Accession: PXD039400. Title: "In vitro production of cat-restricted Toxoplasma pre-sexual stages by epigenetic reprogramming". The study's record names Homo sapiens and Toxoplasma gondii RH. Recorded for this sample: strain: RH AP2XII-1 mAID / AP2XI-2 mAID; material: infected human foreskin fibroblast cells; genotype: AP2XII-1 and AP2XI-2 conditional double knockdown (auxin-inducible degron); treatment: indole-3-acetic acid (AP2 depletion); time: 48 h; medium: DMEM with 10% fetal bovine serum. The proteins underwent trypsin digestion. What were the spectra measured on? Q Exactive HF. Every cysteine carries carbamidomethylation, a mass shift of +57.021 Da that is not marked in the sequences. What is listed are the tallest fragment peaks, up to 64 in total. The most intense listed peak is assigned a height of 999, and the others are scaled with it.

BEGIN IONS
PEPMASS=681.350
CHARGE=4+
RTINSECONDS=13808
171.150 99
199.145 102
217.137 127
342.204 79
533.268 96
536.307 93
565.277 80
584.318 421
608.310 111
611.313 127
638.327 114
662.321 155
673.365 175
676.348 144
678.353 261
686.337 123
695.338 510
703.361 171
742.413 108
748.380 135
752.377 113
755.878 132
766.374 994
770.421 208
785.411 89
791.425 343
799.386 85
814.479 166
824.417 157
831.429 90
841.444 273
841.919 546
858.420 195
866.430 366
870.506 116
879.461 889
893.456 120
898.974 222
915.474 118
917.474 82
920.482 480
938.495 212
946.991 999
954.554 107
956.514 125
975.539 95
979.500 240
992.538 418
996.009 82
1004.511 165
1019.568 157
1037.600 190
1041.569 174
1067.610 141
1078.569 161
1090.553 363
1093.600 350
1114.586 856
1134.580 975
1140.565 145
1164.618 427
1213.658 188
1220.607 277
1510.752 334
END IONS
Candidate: VVMITGDNPLTACHVAQELHFIEK
Estimated probability: 90%
Calculated mass: 2721.3618 Da | Bonds covered: 9 of 23 | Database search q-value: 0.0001 | Protein match: Endoplasmic reticulum transmembrane helix translocase (ATP13A1, Q9HD20) | Species: Homo sapiens | Precursor neutral mass: 2721.371 Da
Annotated peaks: 536.31 is y4+, 673.37 is y5+ +H, 1114.59 is y9+, 1213.66 is y10+ +V, 1510.75 is y12+ +CH, 755.88 is y12++, 841.92 is y14++ +TA, 946.99 is y16++ +PL, 1140.57 is y20++, 199.15 is b2+ +VV, 171.15 is a2+